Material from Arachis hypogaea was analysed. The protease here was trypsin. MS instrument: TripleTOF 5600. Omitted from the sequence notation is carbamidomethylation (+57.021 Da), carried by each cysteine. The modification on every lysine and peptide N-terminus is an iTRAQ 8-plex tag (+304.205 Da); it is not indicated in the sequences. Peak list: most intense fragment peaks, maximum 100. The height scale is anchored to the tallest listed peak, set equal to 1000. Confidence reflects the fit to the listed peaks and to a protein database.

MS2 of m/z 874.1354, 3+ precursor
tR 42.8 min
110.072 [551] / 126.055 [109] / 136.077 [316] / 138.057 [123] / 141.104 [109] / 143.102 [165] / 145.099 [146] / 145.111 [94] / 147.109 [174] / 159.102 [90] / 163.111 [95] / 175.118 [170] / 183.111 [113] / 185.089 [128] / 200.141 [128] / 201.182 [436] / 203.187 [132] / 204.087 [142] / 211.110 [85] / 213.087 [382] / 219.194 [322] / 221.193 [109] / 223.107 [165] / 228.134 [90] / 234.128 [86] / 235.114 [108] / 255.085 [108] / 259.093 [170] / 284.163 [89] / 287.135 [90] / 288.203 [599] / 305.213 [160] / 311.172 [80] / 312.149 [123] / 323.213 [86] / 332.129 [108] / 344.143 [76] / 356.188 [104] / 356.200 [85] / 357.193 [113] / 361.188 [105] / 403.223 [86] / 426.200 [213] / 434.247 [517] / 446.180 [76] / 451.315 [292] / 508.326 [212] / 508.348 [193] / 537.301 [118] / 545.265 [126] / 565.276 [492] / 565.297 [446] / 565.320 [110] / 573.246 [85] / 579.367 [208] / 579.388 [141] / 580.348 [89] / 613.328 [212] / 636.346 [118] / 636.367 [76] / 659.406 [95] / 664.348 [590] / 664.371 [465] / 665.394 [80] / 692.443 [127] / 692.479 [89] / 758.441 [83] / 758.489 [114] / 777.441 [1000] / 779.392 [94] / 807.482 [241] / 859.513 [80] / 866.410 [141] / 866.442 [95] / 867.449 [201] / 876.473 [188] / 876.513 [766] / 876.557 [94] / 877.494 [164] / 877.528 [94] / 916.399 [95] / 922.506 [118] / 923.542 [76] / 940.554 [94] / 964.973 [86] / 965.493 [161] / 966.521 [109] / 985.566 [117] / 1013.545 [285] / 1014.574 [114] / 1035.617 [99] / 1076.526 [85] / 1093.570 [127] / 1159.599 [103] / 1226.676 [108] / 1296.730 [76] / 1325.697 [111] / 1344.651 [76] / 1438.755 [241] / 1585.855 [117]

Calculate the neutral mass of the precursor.
2619.384 Da, from (m/z − 1.00728) × 3.

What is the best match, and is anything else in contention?
EMVIVHPDVNFLDDIAGK (secure)

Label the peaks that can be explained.
* 451.315 = y1
* 508.348 = y2
* 579.367 = y3
* 807.482 = y5
* 922.506 = y6
* 1035.617 = y7
* 1296.730 = y9
* 434.247 = b1
* 565.297 = b2
* 664.371 = b3
* 777.441 = b4
* 876.513 = b5
* 613.328 = b8^2
* 1438.755 = b10
* 1585.855 = b11
* 964.973 = b14^2
* 537.301 = a2
* 636.367 = a3
* 344.143 = int(LDD)
* 361.188 = int(VNF)
* 110.072 = imm(H)
* 305.213 = whole tag

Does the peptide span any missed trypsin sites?
No.

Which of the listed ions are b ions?
b1, b2, b3, b4, b5, b8, b10, b11 and b14.

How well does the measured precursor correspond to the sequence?
Calc. m/z 874.1470, error -13.3 ppm.

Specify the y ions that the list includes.
y1, y2, y3, y5, y6, y7 and y9.